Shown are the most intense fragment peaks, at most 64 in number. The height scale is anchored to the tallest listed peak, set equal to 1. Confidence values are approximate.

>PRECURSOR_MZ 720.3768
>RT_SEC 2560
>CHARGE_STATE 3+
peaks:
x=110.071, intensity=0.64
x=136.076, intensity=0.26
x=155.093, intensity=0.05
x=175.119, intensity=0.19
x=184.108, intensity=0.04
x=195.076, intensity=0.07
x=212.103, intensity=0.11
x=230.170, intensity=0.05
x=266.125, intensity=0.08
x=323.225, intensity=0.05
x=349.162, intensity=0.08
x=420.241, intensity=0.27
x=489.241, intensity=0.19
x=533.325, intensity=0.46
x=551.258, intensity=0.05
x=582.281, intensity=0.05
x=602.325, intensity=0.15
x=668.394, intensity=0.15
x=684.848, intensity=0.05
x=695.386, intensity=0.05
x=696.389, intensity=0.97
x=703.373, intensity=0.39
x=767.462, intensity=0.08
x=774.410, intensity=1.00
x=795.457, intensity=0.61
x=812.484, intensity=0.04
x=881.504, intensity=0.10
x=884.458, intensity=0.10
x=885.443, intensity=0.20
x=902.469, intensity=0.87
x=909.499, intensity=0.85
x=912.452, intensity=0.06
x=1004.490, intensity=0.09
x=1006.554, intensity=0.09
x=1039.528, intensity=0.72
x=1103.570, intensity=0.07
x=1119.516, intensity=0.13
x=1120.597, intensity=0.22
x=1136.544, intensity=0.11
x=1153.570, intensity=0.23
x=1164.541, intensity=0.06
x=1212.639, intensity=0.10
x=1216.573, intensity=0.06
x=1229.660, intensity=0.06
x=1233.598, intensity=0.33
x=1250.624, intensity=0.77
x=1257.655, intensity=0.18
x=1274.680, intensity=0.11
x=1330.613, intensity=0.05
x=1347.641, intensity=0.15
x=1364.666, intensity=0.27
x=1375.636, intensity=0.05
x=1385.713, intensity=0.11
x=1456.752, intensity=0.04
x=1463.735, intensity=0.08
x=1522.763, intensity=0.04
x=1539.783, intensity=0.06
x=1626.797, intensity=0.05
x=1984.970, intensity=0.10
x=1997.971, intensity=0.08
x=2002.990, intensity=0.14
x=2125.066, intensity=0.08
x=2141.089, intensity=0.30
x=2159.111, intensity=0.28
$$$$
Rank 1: (+304.21)-DLYVNPNHQATLGQER
Match probability: 99%
Alternatives: none found
Chemical formula: C87[13C]7H148N26[15N]2O30
Matched intensity: 86%
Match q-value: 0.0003
Protein: Brefeldin A-inhibited guanine nucleotide-exchange protein 2 (Arfgef2, Q7TSU1)
Location: 587-602
Protein's organism: Rattus norvegicus
Observed mass: 2158.109 Da
Order not fixed by the main ion series: G13-E15
Peaks accounted for: 774.410 y7 | 696.389 b3 | 902.469 y8 | 909.499 b5 | 1250.624 y11 | 1039.528 y9 | 110.071 immonium H | 795.457 b4 | 533.325 b2 | 703.373 y6 | 1233.598 y11-NH3 | 2159.111 parent | 1364.666 y12 | 420.241 b1 | 136.076 immonium Y | 1153.570 y10 | 1120.597 b7 | 885.443 y8-NH3 | 489.241 y4 | 175.119 y1 | 1257.655 b8 | 668.394 a3 | 1347.641 y12-NH3 | 602.325 y5 | 212.103 int NP | 1385.713 b9 | 1136.544 y10-NH3 | 884.458 y8-H2O | 881.504 a5 | 1006.554 b6 | 767.462 a4 | 1463.735 y13 | 266.125 int HQ | 349.162 int PNH | 1103.570 b7-NH3 | 1539.783 b11-H2O | 1229.660 a8 | 684.848 b9-NH3 2+ | 1626.797 y14 | 1456.752 b10 | 184.108 int NP-CO

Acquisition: This one is from Rattus norvegicus. Sample conditions: material: hippocampus; time: young adult (8 weeks old at start); tmt mix: ethanol gavage and water gavage rats; fraction: 20. Proteins were proteolysed with trypsin. The instrument in this experiment was Q Exactive HF.